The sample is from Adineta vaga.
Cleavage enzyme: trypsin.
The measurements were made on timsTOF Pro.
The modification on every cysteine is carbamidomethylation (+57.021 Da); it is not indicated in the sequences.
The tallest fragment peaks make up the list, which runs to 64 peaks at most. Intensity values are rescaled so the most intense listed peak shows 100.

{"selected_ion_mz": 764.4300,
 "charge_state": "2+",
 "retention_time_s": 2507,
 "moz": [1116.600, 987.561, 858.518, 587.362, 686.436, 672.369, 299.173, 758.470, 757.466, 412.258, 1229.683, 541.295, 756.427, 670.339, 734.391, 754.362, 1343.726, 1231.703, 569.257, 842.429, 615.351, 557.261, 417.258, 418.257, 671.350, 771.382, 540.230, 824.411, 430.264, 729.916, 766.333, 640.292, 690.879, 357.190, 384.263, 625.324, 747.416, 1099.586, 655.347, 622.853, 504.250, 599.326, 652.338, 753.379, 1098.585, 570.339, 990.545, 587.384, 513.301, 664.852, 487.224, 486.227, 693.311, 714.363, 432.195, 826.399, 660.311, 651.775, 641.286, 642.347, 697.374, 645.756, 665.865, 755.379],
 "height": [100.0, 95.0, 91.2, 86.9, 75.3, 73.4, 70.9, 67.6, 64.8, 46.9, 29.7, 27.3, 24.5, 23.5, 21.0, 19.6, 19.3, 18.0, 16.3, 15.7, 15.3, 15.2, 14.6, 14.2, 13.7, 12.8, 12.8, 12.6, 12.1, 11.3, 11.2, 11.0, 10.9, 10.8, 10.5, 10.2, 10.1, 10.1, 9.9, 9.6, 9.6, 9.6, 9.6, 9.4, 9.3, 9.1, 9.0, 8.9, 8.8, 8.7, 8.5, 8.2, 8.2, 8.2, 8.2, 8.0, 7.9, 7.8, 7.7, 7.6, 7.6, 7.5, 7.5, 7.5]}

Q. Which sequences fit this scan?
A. AINLEETAVGLNKR
Estimated confidence: 99%
Other contenders: none

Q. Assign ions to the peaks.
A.
299.17	b(3)
384.26	a(4)
412.26	b(4)
417.26	y(3)
513.30	a(5)
541.30	b(5)
570.34	y(5)-NH3
587.36	y(5)
615.35	y(11)(2+)
642.35	a(6)
652.34	b(6)-H2O
670.34	b(6)
672.37	y(12)(2+)
686.44	y(6)
753.38	b(7)-H2O
754.36	b(7)-NH3
757.47	y(7)
771.38	b(7)
824.41	b(8)-H2O
842.43	b(8)
858.52	y(8)
987.56	y(9)
1098.59	y(10)-H2O
1099.59	y(10)-NH3
1116.60	y(10)
1229.68	y(11)
1343.73	y(12)

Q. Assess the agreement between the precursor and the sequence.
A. Error +2.5 ppm vs. calculated m/z 764.4281.

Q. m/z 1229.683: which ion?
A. The ion y(11) gives the peak at m/z 1229.683; it corresponds to the last 11 residues (LEETAVGLNKR), charge 1+.

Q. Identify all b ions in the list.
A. b3, b4, b5, b6, b7 and b8.

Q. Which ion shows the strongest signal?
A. Ion y(10) is the peak at m/z 1116.600: the last 10 residues (EETAVGLNKR), charge 1+.